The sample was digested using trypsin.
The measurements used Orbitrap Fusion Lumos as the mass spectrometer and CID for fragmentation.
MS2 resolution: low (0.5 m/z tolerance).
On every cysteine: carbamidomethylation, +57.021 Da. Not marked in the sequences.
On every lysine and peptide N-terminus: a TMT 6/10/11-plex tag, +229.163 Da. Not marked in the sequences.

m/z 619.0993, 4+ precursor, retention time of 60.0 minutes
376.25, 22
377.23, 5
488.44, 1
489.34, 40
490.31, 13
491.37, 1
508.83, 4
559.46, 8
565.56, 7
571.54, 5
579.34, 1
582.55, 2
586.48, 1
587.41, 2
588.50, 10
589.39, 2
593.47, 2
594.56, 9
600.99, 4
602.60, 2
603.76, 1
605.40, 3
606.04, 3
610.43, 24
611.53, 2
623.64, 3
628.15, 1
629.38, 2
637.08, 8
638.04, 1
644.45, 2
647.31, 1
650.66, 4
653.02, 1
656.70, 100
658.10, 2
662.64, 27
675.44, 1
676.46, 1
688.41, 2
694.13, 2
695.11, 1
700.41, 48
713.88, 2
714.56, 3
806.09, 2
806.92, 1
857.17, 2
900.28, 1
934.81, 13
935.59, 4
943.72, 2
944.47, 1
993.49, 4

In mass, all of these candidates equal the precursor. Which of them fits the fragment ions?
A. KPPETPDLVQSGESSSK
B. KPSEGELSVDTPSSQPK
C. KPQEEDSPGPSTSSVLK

Option C, KPQEEDSPGPSTSSVLK. Count of matched b and y ions: 4 for A, 9 for B and 14 for C.

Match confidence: 99%
Fragment ions:
* 376.25 = y1
* 377.23 = y1 13C
* 489.34 = y2
* 490.31 = y2 13C
* 559.46 = a1
* 588.50 = y3
* 589.39 = y3 13C
* 637.08 = b7++
* 656.70 = a2
* 713.88 = b9++
* 806.09 = b11++